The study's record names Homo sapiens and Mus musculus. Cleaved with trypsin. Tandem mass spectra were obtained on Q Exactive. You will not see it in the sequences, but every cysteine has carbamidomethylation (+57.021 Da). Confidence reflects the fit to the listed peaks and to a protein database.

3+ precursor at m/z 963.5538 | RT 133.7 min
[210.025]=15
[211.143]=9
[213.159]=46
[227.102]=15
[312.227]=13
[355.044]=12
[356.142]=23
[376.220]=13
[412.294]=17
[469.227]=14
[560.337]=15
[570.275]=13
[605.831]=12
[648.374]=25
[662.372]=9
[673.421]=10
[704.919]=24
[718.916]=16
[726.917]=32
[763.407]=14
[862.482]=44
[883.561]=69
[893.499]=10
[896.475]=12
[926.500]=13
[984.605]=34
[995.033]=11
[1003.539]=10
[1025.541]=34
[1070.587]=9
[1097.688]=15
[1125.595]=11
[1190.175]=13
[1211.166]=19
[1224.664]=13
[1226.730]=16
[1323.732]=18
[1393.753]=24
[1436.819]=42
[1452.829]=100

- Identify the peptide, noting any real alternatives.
  * VLVAQHDVYKGLLPEELTPLILATQK | very strong

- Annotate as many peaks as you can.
  1452.829 y13, 883.561 y8, 213.159 b2, 862.482 b8, 1436.819 b13, 1025.541 b9, 984.605 y9, 726.917 y13 2+, 648.374 b6, 356.142 int. PEE, 1323.732 b12, 412.294 int. KGLL, 1226.730 y11, 718.916 b13 2+, 560.337 y5, 227.102 int. PE, 1097.688 y10, 763.407 b7, 469.227 int. LPEE, 570.275 int. PEELT, 376.220 y3, 312.227 b3, 896.475 b16 2+, 605.831 b11 2+, 995.033 b18-NH3 2+, 673.421 y6, 1003.539 b18 2+, 662.372 b12 2+, 211.143 int. LP